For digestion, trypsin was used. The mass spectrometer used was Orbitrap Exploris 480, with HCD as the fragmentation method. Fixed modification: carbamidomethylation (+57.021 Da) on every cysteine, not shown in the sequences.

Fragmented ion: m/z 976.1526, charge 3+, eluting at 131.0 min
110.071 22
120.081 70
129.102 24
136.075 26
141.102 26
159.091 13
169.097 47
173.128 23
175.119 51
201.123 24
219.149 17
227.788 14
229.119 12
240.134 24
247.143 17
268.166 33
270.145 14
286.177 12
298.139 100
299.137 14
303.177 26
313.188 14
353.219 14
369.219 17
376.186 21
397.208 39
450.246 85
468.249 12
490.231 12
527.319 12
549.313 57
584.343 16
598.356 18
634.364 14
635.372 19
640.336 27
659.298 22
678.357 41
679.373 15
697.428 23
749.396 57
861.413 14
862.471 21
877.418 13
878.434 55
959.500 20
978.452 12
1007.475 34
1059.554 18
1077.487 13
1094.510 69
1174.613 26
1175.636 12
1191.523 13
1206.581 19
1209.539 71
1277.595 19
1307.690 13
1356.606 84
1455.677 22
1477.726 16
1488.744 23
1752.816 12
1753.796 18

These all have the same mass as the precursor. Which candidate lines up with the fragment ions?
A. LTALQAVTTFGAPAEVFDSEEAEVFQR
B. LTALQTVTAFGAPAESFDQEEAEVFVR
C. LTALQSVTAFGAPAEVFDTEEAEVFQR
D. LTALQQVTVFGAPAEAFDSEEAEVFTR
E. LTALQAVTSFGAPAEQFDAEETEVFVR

Result: A, LTALQAVTTFGAPAEVFDSEEAEVFQR.

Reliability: very high, 99%
Assignments:
120.08  immonium F
141.10  int. AP-CO
169.10  int. AP
173.13  int. VT-CO
175.12  y1
201.12  int. VT
219.15  int. VF-CO
229.12  int. EV
240.13  int. APA
247.14  int. VF
268.17  b3-H2O
286.18  b3
298.14  int. PAE
303.18  y2
313.19  int. ALQ
376.19  int. EVF
397.21  int. PAEV
450.25  y3
527.32  b5
549.31  y4
598.36  b6
678.36  y5
697.43  b7
749.40  y6
861.41  y7-NH3
878.43  y7
1007.48  y8
1077.49  y9-NH3
1094.51  y9
1191.52  y10-H2O
1209.54  y10
1356.61  y11
1455.68  y12
1752.82  y15